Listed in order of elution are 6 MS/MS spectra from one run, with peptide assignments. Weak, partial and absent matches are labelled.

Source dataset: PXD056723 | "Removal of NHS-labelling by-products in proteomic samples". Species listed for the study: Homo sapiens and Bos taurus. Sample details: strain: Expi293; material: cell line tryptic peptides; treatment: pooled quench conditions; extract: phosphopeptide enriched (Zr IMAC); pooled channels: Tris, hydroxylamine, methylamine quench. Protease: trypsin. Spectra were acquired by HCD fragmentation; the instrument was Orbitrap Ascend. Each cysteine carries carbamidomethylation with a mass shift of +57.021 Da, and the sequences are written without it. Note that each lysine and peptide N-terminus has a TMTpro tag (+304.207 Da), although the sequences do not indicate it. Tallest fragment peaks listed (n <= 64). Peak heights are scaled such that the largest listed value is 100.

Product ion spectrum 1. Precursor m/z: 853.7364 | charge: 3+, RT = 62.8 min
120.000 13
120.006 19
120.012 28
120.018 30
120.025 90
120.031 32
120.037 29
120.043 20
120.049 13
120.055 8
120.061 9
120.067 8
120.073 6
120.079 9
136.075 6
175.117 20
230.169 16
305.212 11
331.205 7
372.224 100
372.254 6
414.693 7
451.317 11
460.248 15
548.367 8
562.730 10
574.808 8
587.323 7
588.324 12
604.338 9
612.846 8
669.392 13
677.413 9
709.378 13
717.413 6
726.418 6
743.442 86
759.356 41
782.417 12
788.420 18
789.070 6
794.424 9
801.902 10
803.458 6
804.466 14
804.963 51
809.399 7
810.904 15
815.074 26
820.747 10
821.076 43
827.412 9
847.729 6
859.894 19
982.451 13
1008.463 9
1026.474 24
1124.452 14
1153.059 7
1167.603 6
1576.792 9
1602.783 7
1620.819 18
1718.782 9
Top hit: RAQT(ph)PPISSLPTS(ph)PSDEVGR
Match confidence: fairly high
Backbone bonds with an ion: 7 of 19; Neutral mass: 2558.187 Da
Fragment assignments: y1 (175.117) | cleaved tag (305.212) | y3 (331.205) | b4-H3PO4++ (372.224) | y8-H3PO4++ (414.693) | y4 (460.248) | y10++ (562.730) | b7++ (574.808) | b9-H3PO4++ (612.846) | b10-H3PO4++ (669.392) | b10-H2O++ (709.378) | b4-H3PO4 (743.442) | y7 (759.356) | y16-H3PO4++ (810.904) | p-H3PO4+++ (821.076) | p-H2O+++ (847.729) | y16++ (859.894) | y10-H3PO4 (1026.474) | y10 (1124.452) | y16-H3PO4 (1620.819) | y16 (1718.782)

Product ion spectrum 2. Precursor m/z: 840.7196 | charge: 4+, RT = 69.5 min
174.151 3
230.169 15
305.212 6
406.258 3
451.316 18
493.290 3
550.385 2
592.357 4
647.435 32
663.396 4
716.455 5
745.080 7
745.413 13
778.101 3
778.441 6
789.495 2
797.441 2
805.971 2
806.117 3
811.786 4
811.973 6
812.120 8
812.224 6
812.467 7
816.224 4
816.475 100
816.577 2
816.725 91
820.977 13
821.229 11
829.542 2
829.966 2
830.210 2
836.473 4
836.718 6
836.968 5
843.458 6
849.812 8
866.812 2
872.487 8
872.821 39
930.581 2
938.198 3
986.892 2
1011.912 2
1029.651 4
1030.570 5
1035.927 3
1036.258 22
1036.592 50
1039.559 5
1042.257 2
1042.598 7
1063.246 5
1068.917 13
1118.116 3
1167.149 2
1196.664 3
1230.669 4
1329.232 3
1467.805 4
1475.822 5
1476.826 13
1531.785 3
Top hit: TSVATSTEGKDKDVTLS(ph)PVK
Match confidence: high
Backbone bonds with an ion: 11 of 19; Neutral mass: 3358.849 Da
Fragment assignments: cleaved tag (305.212) | b1 (406.258) | y1 (451.316) | b2 (493.290) | y2 (550.385) | b3 (592.357) | y3 (647.435) | b4 (663.396) | y4-H3PO4 (716.455) | b13+++ (745.080) | b13+++ isotope (745.413) | b14+++ (778.101) | b14+++ isotope (778.441) | b15+++ (811.786) | b15+++ isotope (812.120) | p-H3PO4++++ (816.224) | y5-H3PO4 (829.542) | b11++ (843.458) | y6-H3PO4 (930.581) | y7-H3PO4 (1029.651)

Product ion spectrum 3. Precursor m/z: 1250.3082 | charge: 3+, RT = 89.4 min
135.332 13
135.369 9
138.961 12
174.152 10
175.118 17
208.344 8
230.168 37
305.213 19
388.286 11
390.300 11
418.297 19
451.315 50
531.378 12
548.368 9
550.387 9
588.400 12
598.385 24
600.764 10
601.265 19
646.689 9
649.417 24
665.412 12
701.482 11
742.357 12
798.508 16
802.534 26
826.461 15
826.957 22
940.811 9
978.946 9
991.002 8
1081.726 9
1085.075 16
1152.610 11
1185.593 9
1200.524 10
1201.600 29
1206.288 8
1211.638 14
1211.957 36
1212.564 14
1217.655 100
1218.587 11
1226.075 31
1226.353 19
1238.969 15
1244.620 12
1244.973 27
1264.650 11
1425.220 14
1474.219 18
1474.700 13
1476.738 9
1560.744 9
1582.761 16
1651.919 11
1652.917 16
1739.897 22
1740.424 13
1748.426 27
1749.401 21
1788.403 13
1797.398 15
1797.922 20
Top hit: LLGLTPPEGGAGDRS(ph)EEEASSTEKPTK
Match confidence: very low
Also possible: LLGLTPPEGGAGDRSEEEAS(ph)STEKPTK (very low); LLGLTPPEGGAGDRSEEEASS(ph)TEKPTK (very low); LLGLTPPEGGAGDRSEEEASST(ph)EKPTK (very low)
The doubt is over which residue is modified.
Neutral mass: 3747.903 Da
Fragment assignments (best match): cleaved tag (305.213) | a1 (390.300) | b1 (418.297) | y1 (451.315) | b2 (531.378) | b3 (588.400) | y3 (649.417) | b4 (701.482) | b5 (802.534) | y4 (1081.726) | y14-H3PO4++ (1085.075) | p-H3PO4+++ (1217.655) | p-NH3+++ (1244.620) | y22-H3PO4++ (1425.220) | y22++ (1474.219)

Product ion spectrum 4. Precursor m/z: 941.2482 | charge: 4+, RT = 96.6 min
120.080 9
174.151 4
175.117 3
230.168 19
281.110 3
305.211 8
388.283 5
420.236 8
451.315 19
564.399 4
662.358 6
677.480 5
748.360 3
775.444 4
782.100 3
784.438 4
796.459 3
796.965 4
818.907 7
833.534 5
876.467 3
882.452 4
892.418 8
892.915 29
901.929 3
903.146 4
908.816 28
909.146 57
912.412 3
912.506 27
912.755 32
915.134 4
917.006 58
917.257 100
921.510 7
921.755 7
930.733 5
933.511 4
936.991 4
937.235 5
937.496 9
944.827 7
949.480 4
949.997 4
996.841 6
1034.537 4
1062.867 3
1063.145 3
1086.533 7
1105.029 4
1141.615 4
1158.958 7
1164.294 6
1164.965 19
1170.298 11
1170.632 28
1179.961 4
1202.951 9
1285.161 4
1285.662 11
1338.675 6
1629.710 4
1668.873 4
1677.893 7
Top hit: DIEISTEEEKDTGDLKDSS(ph)LLK
Match confidence: low
Also possible: DIEISTEEEKDTGDLKDS(ph)SLLK (low)
The doubt is over which residue is modified.
Neutral mass: 3760.964 Da
Fragment assignments (best match): cleaved tag (305.211) | b1 (420.236) | y1 (451.315) | y2 (564.399) | b3 (662.358) | y3 (677.480) | b4 (775.444) | y8++ (796.459) | y8++ isotope (796.965) | y5-H3PO4 (833.534) | p-NH3++++ (936.991) | p-NH3++++ isotope (937.235) | b11++ (949.480)

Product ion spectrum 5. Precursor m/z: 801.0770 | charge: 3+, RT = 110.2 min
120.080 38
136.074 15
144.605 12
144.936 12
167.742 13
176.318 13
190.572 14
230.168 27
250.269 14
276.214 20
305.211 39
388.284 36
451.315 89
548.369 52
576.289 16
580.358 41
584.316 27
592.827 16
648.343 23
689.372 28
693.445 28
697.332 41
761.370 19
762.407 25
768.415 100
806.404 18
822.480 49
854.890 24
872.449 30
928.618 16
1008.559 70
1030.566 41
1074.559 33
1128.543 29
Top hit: S(ph)DSLILDHQWELEK
Match confidence: low
Also possible: SDS(ph)LILDHQWELEK (low)
The doubt is over which residue is modified.
Neutral mass: 2400.209 Da
Fragment assignments (best match): cleaved tag (305.211) | y1 (451.315) | b3-H3PO4 (576.289) | y2 (580.358) | b8-H3PO4++ (584.316) | b9-H3PO4++ (648.343) | b4-H3PO4 (689.372) | y3 (693.445) | b9++ (697.332) | p-H3PO4+++ (768.415) | y4 (822.480) | b11++ (854.890) | y5 (1008.559) | b7-H3PO4 (1030.566) | b7 (1128.543)

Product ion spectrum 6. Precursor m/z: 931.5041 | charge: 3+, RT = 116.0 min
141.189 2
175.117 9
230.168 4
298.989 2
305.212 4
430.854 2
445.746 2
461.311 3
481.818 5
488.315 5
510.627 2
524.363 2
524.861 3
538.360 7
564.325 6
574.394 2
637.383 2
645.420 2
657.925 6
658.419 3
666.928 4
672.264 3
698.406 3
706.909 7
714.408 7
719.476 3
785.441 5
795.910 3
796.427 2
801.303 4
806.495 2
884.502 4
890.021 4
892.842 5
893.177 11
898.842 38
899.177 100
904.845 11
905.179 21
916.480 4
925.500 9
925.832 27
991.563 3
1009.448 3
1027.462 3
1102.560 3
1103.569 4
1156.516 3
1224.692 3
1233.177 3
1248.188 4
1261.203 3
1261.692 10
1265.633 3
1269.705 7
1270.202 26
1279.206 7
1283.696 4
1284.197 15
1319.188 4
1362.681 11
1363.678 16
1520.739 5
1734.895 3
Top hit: RKS(ph)LVGTPYWMAPELISR
Match confidence: high
Backbone bonds with an ion: 10 of 17; Neutral mass: 2791.490 Da
Fragment assignments: y1 (175.117) | cleaved tag (305.212) | b1 (461.311) | b3-H3PO4++ (481.818) | y4 (488.315) | b4-H3PO4++ (538.360) | b7-H3PO4++ (666.928) | b7-H2O++ (706.909) | y6 (714.408) | y7 (785.441) | b10-H3PO4++ (890.021) | p-H3PO4+++ (898.842) | p-H3PO4+++ isotope (899.177) | y8 (916.480) | p-H2O+++ (925.500) | p-NH3+++ (925.832) | y9 (1102.560) | y9 isotope (1103.569) | y10 (1265.633) | y11 (1362.681) | y11 isotope (1363.678) | y13 (1520.739)